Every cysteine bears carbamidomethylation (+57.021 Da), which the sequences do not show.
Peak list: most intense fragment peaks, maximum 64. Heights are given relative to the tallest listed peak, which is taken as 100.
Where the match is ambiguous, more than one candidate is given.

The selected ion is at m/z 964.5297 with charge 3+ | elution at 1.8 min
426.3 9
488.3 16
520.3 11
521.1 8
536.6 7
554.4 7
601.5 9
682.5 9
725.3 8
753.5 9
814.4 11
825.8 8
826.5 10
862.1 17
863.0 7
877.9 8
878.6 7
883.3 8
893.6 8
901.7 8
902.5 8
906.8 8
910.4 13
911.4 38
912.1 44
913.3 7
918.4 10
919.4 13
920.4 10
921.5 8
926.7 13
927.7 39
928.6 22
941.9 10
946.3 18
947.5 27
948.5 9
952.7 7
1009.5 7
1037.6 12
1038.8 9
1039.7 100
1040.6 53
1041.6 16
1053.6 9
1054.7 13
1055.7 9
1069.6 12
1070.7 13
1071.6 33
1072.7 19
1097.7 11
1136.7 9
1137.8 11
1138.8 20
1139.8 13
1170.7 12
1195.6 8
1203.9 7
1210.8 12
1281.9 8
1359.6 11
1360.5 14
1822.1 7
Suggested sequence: AQILQQAGTSVLSQANQVPQT[Formyl]VLSLLR
Match probability: 85%
PTMs: formylation on T21
Elemental formula: C125H215N37O41
Monoisotopic mass: 2890.5876 Da
Mass error: -7.0 ppm
Matched intensity: 25%
Backbone bonds with an ion: 12 of 26
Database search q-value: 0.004
Measured neutral mass: 2890.567 Da
Annotation: 488.3 [y4] | 601.5 [y5 +L] | 1054.7 [y9] | 1281.9 [y11 +QV] | 947.5 [y17^2] | 426.3 [b4] | 554.4 [b5 +Q] | 753.5 [b7 +QA] | 911.4 [b9 +GT] | 1097.7 [b11 +SV] | 1210.8 [b12 +L] | 919.4 [b18^2] | 1359.6 [b26^2] | 1037.6 [y9-17] | 1136.7 [y10-17] | 893.6 [b9-18] | 682.5 [b6 or y6-18] | 1038.8 [y9-17 13C] | 1055.7 [y9 13C]

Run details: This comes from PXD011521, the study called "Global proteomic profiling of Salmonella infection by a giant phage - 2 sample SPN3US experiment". Digestion enzyme: trypsin. Acquisition was done on LTQ Orbitrap Velos. Low-resolution MS/MS; allow 0.5 m/z on fragment masses.